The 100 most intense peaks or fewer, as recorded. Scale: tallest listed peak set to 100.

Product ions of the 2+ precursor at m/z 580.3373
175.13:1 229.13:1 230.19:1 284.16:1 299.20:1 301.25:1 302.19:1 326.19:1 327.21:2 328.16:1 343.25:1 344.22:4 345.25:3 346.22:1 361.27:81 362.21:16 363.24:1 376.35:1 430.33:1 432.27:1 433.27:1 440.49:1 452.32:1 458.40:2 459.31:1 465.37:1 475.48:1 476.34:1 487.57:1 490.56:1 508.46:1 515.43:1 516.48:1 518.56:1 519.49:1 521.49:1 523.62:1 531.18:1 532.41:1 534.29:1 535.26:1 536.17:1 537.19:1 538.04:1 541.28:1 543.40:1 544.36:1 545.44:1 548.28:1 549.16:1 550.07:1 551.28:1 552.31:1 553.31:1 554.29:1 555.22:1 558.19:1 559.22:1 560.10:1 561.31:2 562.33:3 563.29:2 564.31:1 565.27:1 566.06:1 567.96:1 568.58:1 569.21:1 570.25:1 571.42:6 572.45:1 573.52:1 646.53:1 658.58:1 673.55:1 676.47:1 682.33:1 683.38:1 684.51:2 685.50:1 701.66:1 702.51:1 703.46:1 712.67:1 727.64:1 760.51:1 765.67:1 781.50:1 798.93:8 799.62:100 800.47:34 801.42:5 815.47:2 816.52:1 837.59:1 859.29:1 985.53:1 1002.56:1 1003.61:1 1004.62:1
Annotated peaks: {"361.27": "y2+ +WR", "345.25": "b1+ +(tmt)-D", "458.40": "b2+ +L", "684.51": "b4+ +II", "799.62": "b5+ +D", "344.22": "y2-NH3+", "362.21": "y2+ 13C", "459.31": "b2+ 13C", "685.50": "b4+ 13C", "800.47": "b5+ 13C"}
Candidate peptides:
1. (tmt)-DLIIDWR (confidence 0.99)
Chemical formula: C51[13C]4H87N12[15N]O14; Precursor mass error: +0.0 ppm; Bond coverage: 4 of 6; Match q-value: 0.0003; Measured neutral mass: 1158.660 Da; Order not fixed by the main ion series: W6-R7

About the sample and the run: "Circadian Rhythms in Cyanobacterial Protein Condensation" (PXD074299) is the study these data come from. Biological source: Synechococcus elongatus PCC 7942 = FACHB-805. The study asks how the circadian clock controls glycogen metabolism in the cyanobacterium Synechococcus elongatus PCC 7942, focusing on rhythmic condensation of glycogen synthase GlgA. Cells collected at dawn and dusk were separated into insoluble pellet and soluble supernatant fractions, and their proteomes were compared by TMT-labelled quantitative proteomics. Recorded for this sample: strain: PCC 7942; time: dawn; extract: insoluble pellet fraction. Protease: trypsin. MS instrument: Orbitrap Fusion Lumos | fragmentation: CID. Low-resolution MS/MS; allow 0.5 m/z on fragment masses.